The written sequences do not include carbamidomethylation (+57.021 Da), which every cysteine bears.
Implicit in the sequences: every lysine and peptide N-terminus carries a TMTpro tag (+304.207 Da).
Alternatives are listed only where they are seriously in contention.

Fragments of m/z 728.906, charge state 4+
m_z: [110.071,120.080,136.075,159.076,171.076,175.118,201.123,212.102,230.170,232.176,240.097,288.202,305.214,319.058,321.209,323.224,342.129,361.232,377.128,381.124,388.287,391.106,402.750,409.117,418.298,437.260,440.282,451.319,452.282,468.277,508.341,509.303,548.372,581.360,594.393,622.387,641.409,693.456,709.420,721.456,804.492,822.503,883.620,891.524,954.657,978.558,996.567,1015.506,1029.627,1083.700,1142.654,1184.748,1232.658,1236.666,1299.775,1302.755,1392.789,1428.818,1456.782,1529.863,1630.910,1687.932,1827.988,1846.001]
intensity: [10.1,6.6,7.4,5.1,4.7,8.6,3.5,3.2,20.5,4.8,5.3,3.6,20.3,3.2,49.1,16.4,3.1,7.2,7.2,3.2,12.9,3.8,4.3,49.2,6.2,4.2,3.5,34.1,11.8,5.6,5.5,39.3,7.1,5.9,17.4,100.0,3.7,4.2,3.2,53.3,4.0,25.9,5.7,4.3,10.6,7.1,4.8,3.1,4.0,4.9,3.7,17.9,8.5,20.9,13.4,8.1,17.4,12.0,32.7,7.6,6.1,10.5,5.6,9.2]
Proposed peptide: FGIVTSSAGTGTTEDTEAKK
Chance of being right: 99%
Molecular formula: C108[13C]21H213N25[15N]6O43; Calculated mass: 2911.5960 Da; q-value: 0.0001; Protein's organism: Mus musculus; Residues whose order the peaks leave open: G9-T10
Assignments: {"imm(F)": 120.08, "int(SA)": 159.08, "int(VT)": 201.12, "tag ion": 305.21, "y(1)": 451.32, "b(1)": 452.28, "b(2)": 509.30, "a(3)": 594.39, "b(3)": 622.39, "a(4)": 693.46, "b(4)": 721.46, "b(5)-H2O": 804.49, "b(5)": 822.50, "y(2)": 883.62, "b(6)-H2O": 891.52, "y(3)": 954.66, "b(7)-H2O": 978.56, "b(7)": 996.57, "y(4)": 1083.70, "y(5)": 1184.75, "y(6)": 1299.78, "y(7)": 1428.82, "y(8)": 1529.86, "y(9)": 1630.91, "y(10)": 1687.93, "y(12)-H2O": 1827.99, "y(12)": 1846.00}

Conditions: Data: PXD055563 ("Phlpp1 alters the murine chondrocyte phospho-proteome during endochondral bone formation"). The analysed material came from Mus musculus. Conditions of this sample: material: chondrocytes; extract: total protein (unenriched); fraction: 11. Protease: trypsin. What were the spectra measured on? Orbitrap Fusion Lumos.